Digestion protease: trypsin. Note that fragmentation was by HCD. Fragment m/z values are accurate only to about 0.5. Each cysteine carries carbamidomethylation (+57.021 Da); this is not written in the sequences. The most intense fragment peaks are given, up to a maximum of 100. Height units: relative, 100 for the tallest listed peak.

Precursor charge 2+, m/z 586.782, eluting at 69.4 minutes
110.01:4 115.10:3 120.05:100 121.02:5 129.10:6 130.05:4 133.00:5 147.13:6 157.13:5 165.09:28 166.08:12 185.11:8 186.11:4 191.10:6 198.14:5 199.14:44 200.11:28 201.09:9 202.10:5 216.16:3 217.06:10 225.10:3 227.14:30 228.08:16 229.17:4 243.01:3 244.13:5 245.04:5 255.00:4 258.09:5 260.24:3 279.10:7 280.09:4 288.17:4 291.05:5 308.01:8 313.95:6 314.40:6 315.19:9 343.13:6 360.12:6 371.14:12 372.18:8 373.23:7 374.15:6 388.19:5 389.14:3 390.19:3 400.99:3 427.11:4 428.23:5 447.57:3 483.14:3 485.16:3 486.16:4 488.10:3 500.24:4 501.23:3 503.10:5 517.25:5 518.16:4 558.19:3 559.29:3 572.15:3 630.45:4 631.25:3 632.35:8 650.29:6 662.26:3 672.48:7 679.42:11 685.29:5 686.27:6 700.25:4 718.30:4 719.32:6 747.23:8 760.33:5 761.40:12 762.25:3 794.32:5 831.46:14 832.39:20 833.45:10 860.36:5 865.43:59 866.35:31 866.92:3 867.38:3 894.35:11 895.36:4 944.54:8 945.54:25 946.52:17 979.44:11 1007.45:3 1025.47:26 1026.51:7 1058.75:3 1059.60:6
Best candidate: FCADRPFLF
P(correct): 99%
Modified residues: only the fixed ones | Elemental formula: C56H77N13O13S | Calculated mass: 1171.5485 Da | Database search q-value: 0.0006 | Measured neutral mass: 1171.549 Da | Peptide ends: one end was not made by the enzyme
Fragment ions:
166.08 y1
279.10 y2
308.01 b2
650.29 b5
679.42 y5
719.32 a6
747.23 b6
794.32 y6
865.43 y7
866.35 y7 isotope
894.35 b7
895.36 b7 isotope
979.44 a8
1025.47 y8
1026.51 y8 isotope